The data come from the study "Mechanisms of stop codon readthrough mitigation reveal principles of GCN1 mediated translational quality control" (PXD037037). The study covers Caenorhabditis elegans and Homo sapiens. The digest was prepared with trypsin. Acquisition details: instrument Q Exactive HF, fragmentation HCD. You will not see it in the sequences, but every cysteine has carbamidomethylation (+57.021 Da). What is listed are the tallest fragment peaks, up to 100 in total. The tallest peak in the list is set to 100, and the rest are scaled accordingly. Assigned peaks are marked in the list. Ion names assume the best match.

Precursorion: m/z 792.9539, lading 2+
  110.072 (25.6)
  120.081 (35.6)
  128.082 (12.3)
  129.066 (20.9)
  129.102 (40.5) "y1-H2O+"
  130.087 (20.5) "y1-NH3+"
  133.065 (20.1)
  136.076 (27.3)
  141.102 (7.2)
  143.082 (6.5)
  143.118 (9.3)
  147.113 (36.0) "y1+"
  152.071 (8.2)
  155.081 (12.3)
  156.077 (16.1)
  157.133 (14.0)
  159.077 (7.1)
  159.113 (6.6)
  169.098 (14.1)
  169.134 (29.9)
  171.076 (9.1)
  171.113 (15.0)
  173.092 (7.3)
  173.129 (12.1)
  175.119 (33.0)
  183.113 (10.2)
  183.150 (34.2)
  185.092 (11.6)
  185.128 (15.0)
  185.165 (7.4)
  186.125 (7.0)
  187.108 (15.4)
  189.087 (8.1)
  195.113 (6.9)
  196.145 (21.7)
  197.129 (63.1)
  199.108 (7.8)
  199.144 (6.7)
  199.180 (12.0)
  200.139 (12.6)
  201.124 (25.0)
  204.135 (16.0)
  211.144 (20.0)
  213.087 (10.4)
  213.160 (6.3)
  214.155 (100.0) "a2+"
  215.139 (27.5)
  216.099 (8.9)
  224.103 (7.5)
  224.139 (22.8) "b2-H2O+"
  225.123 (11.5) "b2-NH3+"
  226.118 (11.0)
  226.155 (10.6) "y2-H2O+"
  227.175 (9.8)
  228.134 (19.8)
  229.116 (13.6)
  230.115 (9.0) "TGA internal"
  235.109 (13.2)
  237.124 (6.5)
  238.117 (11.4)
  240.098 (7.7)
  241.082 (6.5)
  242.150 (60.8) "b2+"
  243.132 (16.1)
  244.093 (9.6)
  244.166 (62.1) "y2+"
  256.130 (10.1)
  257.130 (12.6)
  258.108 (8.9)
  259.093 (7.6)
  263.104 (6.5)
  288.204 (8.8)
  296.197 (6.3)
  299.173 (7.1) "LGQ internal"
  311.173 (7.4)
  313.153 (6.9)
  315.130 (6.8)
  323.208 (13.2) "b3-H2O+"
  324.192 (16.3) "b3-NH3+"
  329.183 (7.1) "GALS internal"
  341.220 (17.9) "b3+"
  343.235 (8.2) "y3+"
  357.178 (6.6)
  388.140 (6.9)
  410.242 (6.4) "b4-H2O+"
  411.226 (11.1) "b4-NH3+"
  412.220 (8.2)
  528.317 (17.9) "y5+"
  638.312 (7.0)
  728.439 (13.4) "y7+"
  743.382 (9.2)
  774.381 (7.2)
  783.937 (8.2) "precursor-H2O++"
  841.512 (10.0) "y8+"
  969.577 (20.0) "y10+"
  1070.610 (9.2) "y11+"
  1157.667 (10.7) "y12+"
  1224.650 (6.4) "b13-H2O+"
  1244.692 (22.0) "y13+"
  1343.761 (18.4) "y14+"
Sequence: QIVSSTGALSLGQVPK
Posterior probability: 99%
PTMs: none | Molecular formula: C69H121N19O23 | Theoretical neutral mass: 1583.8883 Da | Precursor mass error: +3.1 ppm | Matched intensity: 38% | Cleavages seen: 11 of 15 | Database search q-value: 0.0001 | Taxon: Caenorhabditis elegans